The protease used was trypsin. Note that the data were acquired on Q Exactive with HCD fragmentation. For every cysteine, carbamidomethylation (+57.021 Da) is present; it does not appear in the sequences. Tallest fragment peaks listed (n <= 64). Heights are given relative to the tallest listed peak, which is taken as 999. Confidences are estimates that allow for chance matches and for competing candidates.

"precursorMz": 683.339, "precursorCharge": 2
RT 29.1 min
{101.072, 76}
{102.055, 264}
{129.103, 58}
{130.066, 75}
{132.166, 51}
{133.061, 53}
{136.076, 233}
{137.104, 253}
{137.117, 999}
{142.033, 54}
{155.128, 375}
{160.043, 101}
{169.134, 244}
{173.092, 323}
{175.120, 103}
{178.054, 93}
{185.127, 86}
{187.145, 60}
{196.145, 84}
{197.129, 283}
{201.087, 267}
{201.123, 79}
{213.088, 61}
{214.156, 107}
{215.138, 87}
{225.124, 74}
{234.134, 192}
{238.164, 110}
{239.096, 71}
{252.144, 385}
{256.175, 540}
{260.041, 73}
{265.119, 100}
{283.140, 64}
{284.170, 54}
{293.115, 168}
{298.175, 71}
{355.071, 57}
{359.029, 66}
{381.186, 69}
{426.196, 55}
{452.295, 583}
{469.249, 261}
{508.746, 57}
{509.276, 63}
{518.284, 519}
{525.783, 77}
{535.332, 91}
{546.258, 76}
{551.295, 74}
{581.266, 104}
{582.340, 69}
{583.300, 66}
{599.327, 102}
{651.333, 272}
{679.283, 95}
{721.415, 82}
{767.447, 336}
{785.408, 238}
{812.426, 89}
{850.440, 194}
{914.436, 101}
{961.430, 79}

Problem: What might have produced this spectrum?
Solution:
1. AEDK(+8)EWM(ox)PVTK(+8), 98%

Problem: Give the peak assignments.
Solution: imm. E 102.055, y1-H2O 137.117, y1 155.128, a2 173.092, b2 201.087, y2-H2O 238.164, y2 256.175, PVT internal 298.175, EDK(+8) internal 381.186, y4 452.295, y8(2+) 525.783, y5-CH4SO 535.332, y9-CH4SO(2+) 551.295, b5 581.266, y9(2+) 583.300, y5 599.327, y6-CH4SO 721.415, y6 785.408